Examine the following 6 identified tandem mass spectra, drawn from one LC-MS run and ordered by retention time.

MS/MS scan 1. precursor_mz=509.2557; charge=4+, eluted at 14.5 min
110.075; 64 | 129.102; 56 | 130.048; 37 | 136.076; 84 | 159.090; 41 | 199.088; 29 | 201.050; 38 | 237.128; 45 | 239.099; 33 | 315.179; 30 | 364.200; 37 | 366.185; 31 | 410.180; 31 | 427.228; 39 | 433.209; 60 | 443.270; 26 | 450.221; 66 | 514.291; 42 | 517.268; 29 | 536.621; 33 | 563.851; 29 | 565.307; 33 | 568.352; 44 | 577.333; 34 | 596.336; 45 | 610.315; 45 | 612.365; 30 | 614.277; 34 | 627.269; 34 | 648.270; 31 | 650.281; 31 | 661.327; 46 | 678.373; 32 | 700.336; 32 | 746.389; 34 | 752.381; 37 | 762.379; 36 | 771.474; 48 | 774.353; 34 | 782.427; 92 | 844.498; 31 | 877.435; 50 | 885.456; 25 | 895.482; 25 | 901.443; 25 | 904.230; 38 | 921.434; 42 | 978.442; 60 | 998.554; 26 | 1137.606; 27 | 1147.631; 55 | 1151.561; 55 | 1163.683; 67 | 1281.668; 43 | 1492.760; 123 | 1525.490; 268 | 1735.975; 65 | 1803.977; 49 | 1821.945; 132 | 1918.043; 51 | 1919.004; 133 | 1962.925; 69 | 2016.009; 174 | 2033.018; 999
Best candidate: DPTLDHHWHLWKKTYG
Confidence: almost certain
Calculated mass: 2032.9908 Da; Explained intensity: 25%; Protein's organism: Homo sapiens
Ion assignments:
110.075; 64 "immonium H" | 129.102; 56 "none" | 130.048; 37 "none" | 136.076; 84 "immonium Y" | 159.090; 41 "immonium W" | 199.088; 29 "none" | 201.050; 38 "none" | 237.128; 45 "none" | 239.099; 33 "y2" | 315.179; 30 "none" | 364.200; 37 "none" | 366.185; 31 "int(LDH)" | 410.180; 31 "none" | 427.228; 39 "b4" | 433.209; 60 "none" | 443.270; 26 "none" | 450.221; 66 "y4-H2O" | 514.291; 42 "none" | 517.268; 29 "none" | 536.621; 33 "y12+++" | 563.851; 29 "none" | 565.307; 33 "none" | 568.352; 44 "none" | 577.333; 34 "none" | 596.336; 45 "y5" | 610.315; 45 "none" | 612.365; 30 "none" | 614.277; 34 "none" | 627.269; 34 "none" | 648.270; 31 "none" | 650.281; 31 "none" | 661.327; 46 "b6-H2O" | 678.373; 32 "y10++" | 700.336; 32 "none" | 746.389; 34 "none" | 752.381; 37 "none" | 762.379; 36 "none" | 771.474; 48 "none" | 774.353; 34 "none" | 782.427; 92 "y6" | 844.498; 31 "none" | 877.435; 50 "none" | 885.456; 25 "none" | 895.482; 25 "y7" | 901.443; 25 "none" | 904.230; 38 "none" | 921.434; 42 "none" | 978.442; 60 "none" | 998.554; 26 "none" | 1137.606; 27 "none" | 1147.631; 55 "none" | 1151.561; 55 "none" | 1163.683; 67 "none" | 1281.668; 43 "none" | 1492.760; 123 "y11" | 1525.490; 268 "none" | 1735.975; 65 "none" | 1803.977; 49 "y14-H2O" | 1821.945; 132 "y14" | 1918.043; 51 "none" | 1919.004; 133 "y15" | 1962.925; 69 "none" | 2016.009; 174 "none" | 2033.018; 999 "none"

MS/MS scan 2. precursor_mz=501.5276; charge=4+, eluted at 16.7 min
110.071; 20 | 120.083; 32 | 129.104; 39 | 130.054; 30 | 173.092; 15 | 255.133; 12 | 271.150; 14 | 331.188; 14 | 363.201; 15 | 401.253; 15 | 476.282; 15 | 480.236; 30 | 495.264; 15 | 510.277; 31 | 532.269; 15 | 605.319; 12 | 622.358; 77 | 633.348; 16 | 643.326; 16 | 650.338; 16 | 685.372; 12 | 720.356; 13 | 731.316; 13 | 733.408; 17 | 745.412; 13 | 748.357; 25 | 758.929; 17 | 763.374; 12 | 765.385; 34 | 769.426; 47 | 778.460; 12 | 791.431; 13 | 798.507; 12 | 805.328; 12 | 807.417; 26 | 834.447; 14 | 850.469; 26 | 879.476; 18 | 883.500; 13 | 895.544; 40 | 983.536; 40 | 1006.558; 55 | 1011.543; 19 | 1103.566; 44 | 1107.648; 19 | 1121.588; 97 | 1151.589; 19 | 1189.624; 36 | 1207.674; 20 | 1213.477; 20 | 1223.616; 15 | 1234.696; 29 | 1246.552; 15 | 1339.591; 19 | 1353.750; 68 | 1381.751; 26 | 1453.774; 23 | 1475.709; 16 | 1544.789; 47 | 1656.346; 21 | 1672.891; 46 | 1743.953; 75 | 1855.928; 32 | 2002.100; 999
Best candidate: DRAHREIKDIFYKAIQ
Confidence: almost certain
Calculated mass: 2002.0748 Da; Explained intensity: 34%; Protein's organism: Homo sapiens
Ion assignments:
110.071; 20 "immonium H" | 120.083; 32 "immonium F" | 129.104; 39 "none" | 130.054; 30 "y1-NH3" | 173.092; 15 "none" | 255.133; 12 "none" | 271.150; 14 "none" | 331.188; 14 "y3" | 363.201; 15 "int(YKA)" | 401.253; 15 "none" | 476.282; 15 "int(YKAI)" | 480.236; 30 "b4" | 495.264; 15 "b8-NH3++" | 510.277; 31 "int(FYKA)" | 532.269; 15 "none" | 605.319; 12 "y5-NH3" | 622.358; 77 "y5" | 633.348; 16 "none" | 643.326; 16 "none" | 650.338; 16 "none" | 685.372; 12 "none" | 720.356; 13 "none" | 731.316; 13 "none" | 733.408; 17 "none" | 745.412; 13 "none" | 748.357; 25 "b6-NH3" | 758.929; 17 "none" | 763.374; 12 "none" | 765.385; 34 "b6" | 769.426; 47 "y6" | 778.460; 12 "none" | 791.431; 13 "none" | 798.507; 12 "none" | 805.328; 12 "none" | 807.417; 26 "none" | 834.447; 14 "none" | 850.469; 26 "none" | 879.476; 18 "none" | 883.500; 13 "none" | 895.544; 40 "none" | 983.536; 40 "none" | 1006.558; 55 "b8" | 1011.543; 19 "none" | 1103.566; 44 "b9-H2O" | 1107.648; 19 "y9-H2O" | 1121.588; 97 "b9" | 1151.589; 19 "none" | 1189.624; 36 "none" | 1207.674; 20 "none" | 1213.477; 20 "none" | 1223.616; 15 "none" | 1234.696; 29 "b10" | 1246.552; 15 "none" | 1339.591; 19 "none" | 1353.750; 68 "a11" | 1381.751; 26 "b11" | 1453.774; 23 "none" | 1475.709; 16 "none" | 1544.789; 47 "b12" | 1656.346; 21 "none" | 1672.891; 46 "b13" | 1743.953; 75 "b14" | 1855.928; 32 "none" | 2002.100; 999 "none"

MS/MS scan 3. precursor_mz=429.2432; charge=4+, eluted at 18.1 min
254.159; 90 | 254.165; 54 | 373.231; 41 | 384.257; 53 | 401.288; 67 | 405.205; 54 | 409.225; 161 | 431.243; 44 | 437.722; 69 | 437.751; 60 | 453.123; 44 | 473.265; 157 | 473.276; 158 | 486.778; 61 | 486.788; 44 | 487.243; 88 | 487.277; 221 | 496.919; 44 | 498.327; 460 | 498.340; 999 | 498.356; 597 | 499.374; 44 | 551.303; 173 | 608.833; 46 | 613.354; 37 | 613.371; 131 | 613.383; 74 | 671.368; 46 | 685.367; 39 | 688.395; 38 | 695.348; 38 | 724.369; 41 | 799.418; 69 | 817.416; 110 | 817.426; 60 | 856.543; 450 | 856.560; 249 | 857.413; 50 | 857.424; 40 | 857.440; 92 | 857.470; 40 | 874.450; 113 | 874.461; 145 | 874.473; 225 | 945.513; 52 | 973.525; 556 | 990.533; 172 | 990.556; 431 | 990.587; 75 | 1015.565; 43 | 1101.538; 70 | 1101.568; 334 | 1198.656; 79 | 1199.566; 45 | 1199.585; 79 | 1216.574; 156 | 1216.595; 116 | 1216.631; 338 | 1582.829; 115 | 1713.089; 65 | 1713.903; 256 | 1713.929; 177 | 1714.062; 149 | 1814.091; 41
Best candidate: ELRRFDGVQDPRIL
Confidence: almost certain
Calculated mass: 1712.9322 Da; Explained intensity: 39%; Protein's organism: Homo sapiens
Ion assignments:
254.159; 90 "none" | 254.165; 54 "none" | 373.231; 41 "none" | 384.257; 53 "y3-NH3" | 401.288; 67 "y3" | 405.205; 54 "none" | 409.225; 161 "b6++" | 431.243; 44 "none" | 437.722; 69 "b7++" | 437.751; 60 "none" | 453.123; 44 "none" | 473.265; 157 "none" | 473.276; 158 "none" | 486.778; 61 "none" | 486.788; 44 "none" | 487.243; 88 "none" | 487.277; 221 "b8++" | 496.919; 44 "none" | 498.327; 460 "none" | 498.340; 999 "y4" | 498.356; 597 "none" | 499.374; 44 "none" | 551.303; 173 "b9++" | 608.833; 46 "none" | 613.354; 37 "none" | 613.371; 131 "y5" | 613.383; 74 "none" | 671.368; 46 "none" | 685.367; 39 "b5-NH3" | 688.395; 38 "none" | 695.348; 38 "none" | 724.369; 41 "none" | 799.418; 69 "b6-H2O" | 817.416; 110 "none" | 817.426; 60 "b6" | 856.543; 450 "none" | 856.560; 249 "none" | 857.413; 50 "none" | 857.424; 40 "b7-NH3" | 857.440; 92 "none" | 857.470; 40 "parent++" | 874.450; 113 "b7" | 874.461; 145 "none" | 874.473; 225 "none" | 945.513; 52 "none" | 973.525; 556 "b8" | 990.533; 172 "none" | 990.556; 431 "none" | 990.587; 75 "none" | 1015.565; 43 "none" | 1101.538; 70 "none" | 1101.568; 334 "b9" | 1198.656; 79 "none" | 1199.566; 45 "none" | 1199.585; 79 "b10-NH3" | 1216.574; 156 "none" | 1216.595; 116 "b10" | 1216.631; 338 "none" | 1582.829; 115 "b13" | 1713.089; 65 "none" | 1713.903; 256 "none" | 1713.929; 177 "parent" | 1714.062; 149 "none" | 1814.091; 41 "none"

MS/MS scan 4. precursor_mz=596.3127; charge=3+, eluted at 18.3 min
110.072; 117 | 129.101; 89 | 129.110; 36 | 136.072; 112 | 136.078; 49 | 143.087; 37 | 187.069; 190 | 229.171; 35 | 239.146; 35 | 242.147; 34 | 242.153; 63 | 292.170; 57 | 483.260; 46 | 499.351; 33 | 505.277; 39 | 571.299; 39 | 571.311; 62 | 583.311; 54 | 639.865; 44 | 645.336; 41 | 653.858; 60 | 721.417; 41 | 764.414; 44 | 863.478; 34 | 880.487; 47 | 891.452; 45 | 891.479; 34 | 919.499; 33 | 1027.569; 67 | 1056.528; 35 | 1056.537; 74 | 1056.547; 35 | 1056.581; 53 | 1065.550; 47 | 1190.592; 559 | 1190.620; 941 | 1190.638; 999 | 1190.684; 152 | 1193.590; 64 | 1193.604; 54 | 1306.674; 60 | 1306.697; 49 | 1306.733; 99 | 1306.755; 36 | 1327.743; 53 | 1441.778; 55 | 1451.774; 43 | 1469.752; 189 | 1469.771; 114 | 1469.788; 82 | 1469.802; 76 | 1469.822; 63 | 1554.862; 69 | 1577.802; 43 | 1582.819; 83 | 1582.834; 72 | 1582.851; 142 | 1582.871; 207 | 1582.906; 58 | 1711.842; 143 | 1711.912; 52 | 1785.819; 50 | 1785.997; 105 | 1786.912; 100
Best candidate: AAVYKALSDHHIYLEG
Confidence: almost certain
Calculated mass: 1785.9050 Da; Explained intensity: 19%; Protein's organism: Homo sapiens
Ion assignments:
110.072; 117 "immonium H" | 129.101; 89 "none" | 129.110; 36 "none" | 136.072; 112 "none" | 136.078; 49 "immonium Y" | 143.087; 37 "b2" | 187.069; 190 "y2-H2O" | 229.171; 35 "none" | 239.146; 35 "none" | 242.147; 34 "b3" | 242.153; 63 "none" | 292.170; 57 "none" | 483.260; 46 "none" | 499.351; 33 "none" | 505.277; 39 "none" | 571.299; 39 "none" | 571.311; 62 "none" | 583.311; 54 "none" | 639.865; 44 "none" | 645.336; 41 "b12-NH3++" | 653.858; 60 "b12++" | 721.417; 41 "none" | 764.414; 44 "none" | 863.478; 34 "none" | 880.487; 47 "none" | 891.452; 45 "none" | 891.479; 34 "none" | 919.499; 33 "b9" | 1027.569; 67 "none" | 1056.528; 35 "none" | 1056.537; 74 "none" | 1056.547; 35 "b10" | 1056.581; 53 "none" | 1065.550; 47 "none" | 1190.592; 559 "none" | 1190.620; 941 "none" | 1190.638; 999 "none" | 1190.684; 152 "none" | 1193.590; 64 "none" | 1193.604; 54 "b11" | 1306.674; 60 "none" | 1306.697; 49 "b12" | 1306.733; 99 "none" | 1306.755; 36 "none" | 1327.743; 53 "none" | 1441.778; 55 "a13" | 1451.774; 43 "b13-H2O" | 1469.752; 189 "b13" | 1469.771; 114 "none" | 1469.788; 82 "none" | 1469.802; 76 "none" | 1469.822; 63 "none" | 1554.862; 69 "a14" | 1577.802; 43 "none" | 1582.819; 83 "none" | 1582.834; 72 "b14" | 1582.851; 142 "none" | 1582.871; 207 "none" | 1582.906; 58 "none" | 1711.842; 143 "none" | 1711.912; 52 "b15" | 1785.819; 50 "none" | 1785.997; 105 "none" | 1786.912; 100 "parent"

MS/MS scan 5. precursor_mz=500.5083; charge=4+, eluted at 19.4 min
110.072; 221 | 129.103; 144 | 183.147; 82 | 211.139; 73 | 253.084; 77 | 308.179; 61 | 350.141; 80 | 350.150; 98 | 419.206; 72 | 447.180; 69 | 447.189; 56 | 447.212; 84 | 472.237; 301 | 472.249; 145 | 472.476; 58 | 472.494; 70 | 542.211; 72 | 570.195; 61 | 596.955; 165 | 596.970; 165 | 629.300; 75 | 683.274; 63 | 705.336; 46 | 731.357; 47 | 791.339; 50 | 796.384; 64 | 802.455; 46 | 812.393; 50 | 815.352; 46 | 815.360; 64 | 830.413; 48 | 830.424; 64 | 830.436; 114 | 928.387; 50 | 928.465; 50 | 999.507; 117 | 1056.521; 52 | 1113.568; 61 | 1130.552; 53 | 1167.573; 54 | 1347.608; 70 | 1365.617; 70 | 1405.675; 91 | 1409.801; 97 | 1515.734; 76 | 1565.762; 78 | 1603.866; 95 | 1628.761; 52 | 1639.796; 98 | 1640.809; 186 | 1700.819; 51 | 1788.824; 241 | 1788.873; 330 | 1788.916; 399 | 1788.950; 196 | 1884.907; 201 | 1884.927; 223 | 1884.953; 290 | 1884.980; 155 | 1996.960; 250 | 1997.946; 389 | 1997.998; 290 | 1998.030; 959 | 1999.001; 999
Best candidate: LPPDHLNGVKLEMDGHLN
Confidence: highly likely
Calculated mass: 1997.9993 Da; Explained intensity: 28%; Protein's organism: Homo sapiens
Ion assignments:
110.072; 221 "immonium H" | 129.103; 144 "none" | 183.147; 82 "a2" | 211.139; 73 "b2" | 253.084; 77 "none" | 308.179; 61 "none" | 350.141; 80 "none" | 350.150; 98 "none" | 419.206; 72 "none" | 447.180; 69 "none" | 447.189; 56 "none" | 447.212; 84 "none" | 472.237; 301 "y17++++" | 472.249; 145 "b9++" | 472.476; 58 "none" | 472.494; 70 "y17++++ iso1" | 542.211; 72 "none" | 570.195; 61 "none" | 596.955; 165 "y16+++" | 596.970; 165 "none" | 629.300; 75 "y17+++" | 683.274; 63 "none" | 705.336; 46 "none" | 731.357; 47 "none" | 791.339; 50 "none" | 796.384; 64 "none" | 802.455; 46 "none" | 812.393; 50 "none" | 815.352; 46 "y7" | 815.360; 64 "none" | 830.413; 48 "none" | 830.424; 64 "none" | 830.436; 114 "none" | 928.387; 50 "y8" | 928.465; 50 "none" | 999.507; 117 "none" | 1056.521; 52 "y9" | 1113.568; 61 "none" | 1130.552; 53 "none" | 1167.573; 54 "none" | 1347.608; 70 "none" | 1365.617; 70 "none" | 1405.675; 91 "none" | 1409.801; 97 "none" | 1515.734; 76 "none" | 1565.762; 78 "none" | 1603.866; 95 "none" | 1628.761; 52 "none" | 1639.796; 98 "none" | 1640.809; 186 "none" | 1700.819; 51 "none" | 1788.824; 241 "none" | 1788.873; 330 "y16" | 1788.916; 399 "none" | 1788.950; 196 "none" | 1884.907; 201 "none" | 1884.927; 223 "none" | 1884.953; 290 "none" | 1884.980; 155 "none" | 1996.960; 250 "none" | 1997.946; 389 "none" | 1997.998; 290 "none" | 1998.030; 959 "none" | 1999.001; 999 "parent"

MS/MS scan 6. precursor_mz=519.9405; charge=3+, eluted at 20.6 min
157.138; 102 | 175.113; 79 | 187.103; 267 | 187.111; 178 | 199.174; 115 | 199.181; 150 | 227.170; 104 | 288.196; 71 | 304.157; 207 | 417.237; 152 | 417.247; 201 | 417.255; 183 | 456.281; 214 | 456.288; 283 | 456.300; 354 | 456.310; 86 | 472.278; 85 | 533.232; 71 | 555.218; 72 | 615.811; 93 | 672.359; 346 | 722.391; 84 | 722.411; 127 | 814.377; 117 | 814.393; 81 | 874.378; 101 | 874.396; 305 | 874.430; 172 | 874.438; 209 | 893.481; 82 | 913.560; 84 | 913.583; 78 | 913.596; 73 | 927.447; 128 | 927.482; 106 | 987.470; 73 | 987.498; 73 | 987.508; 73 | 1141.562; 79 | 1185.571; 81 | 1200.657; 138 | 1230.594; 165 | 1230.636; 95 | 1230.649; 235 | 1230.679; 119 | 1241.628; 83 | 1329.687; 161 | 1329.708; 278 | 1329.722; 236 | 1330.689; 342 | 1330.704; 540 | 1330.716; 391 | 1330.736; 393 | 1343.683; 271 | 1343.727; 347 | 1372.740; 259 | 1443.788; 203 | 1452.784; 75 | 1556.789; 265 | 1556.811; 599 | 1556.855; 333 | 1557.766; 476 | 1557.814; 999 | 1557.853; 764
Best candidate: DVLHRYIEDERL
Confidence: highly likely
Calculated mass: 1556.7947 Da; Explained intensity: 18%; Protein's organism: Homo sapiens
Ion assignments:
157.138; 102 "none" | 175.113; 79 "none" | 187.103; 267 "none" | 187.111; 178 "a2" | 199.174; 115 "none" | 199.181; 150 "none" | 227.170; 104 "none" | 288.196; 71 "y2" | 304.157; 207 "none" | 417.237; 152 "none" | 417.247; 201 "y3" | 417.255; 183 "none" | 456.281; 214 "none" | 456.288; 283 "none" | 456.300; 354 "none" | 456.310; 86 "none" | 472.278; 85 "none" | 533.232; 71 "none" | 555.218; 72 "none" | 615.811; 93 "y9++" | 672.359; 346 "y10++" | 722.391; 84 "none" | 722.411; 127 "none" | 814.377; 117 "none" | 814.393; 81 "none" | 874.378; 101 "none" | 874.396; 305 "none" | 874.430; 172 "none" | 874.438; 209 "none" | 893.481; 82 "none" | 913.560; 84 "none" | 913.583; 78 "none" | 913.596; 73 "none" | 927.447; 128 "none" | 927.482; 106 "none" | 987.470; 73 "none" | 987.498; 73 "none" | 987.508; 73 "none" | 1141.562; 79 "b9" | 1185.571; 81 "none" | 1200.657; 138 "none" | 1230.594; 165 "none" | 1230.636; 95 "y9" | 1230.649; 235 "none" | 1230.679; 119 "none" | 1241.628; 83 "none" | 1329.687; 161 "none" | 1329.708; 278 "none" | 1329.722; 236 "none" | 1330.689; 342 "none" | 1330.704; 540 "none" | 1330.716; 391 "none" | 1330.736; 393 "none" | 1343.683; 271 "none" | 1343.727; 347 "y10" | 1372.740; 259 "none" | 1443.788; 203 "none" | 1452.784; 75 "none" | 1556.789; 265 "none" | 1556.811; 599 "none" | 1556.855; 333 "none" | 1557.766; 476 "none" | 1557.814; 999 "parent" | 1557.853; 764 "none"

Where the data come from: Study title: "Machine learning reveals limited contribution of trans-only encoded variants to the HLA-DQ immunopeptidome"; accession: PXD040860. The origin of the sample is Homo sapiens. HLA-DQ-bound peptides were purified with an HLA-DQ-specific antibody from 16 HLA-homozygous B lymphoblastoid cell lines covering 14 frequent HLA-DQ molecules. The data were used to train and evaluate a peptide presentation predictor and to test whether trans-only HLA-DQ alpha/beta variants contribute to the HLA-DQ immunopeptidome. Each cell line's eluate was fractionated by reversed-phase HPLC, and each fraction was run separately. Experimental condition: run type: fraction series; strain: IHW09063; material: HLA-homozygous B lymphoblastoid cells; medium: RPMI with 15% fetal bovine serum and sodium pyruvate; extract: HLA-DQ-bound peptides (SPVL3 antibody affinity eluate); fraction: RP-HPLC fraction 21. Enzyme: none (no digestion step). Tandem mass spectra were obtained on TripleTOF 5600.